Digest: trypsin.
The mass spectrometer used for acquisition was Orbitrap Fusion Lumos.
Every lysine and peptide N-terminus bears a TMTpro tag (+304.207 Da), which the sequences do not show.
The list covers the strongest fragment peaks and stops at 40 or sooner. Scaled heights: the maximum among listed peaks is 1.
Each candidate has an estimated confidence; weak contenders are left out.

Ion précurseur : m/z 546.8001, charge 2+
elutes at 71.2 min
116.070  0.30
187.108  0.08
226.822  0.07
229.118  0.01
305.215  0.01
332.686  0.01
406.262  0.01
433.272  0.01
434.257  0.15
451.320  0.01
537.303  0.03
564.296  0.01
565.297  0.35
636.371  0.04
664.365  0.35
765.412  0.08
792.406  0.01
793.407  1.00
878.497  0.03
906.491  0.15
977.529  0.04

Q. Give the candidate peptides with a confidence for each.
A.
1. EMVELAP: 99%

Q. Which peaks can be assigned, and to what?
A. 116.070 [y1]; 187.108 [y2]; 229.118 [internal VE]; 305.215 [cleaved tag]; 406.262 [a1]; 434.257 [b1]; 537.303 [a2]; 565.297 [b2]; 636.371 [a3]; 664.365 [b3]; 765.412 [a4]; 793.407 [b4]; 878.497 [a5]; 906.491 [b5]; 977.529 [b6]

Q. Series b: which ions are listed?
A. b1, b2, b3, b4, b5 and b6.

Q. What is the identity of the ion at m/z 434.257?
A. The peak at m/z 434.257 comes from b1, that is, the first residue (E), charge 1+.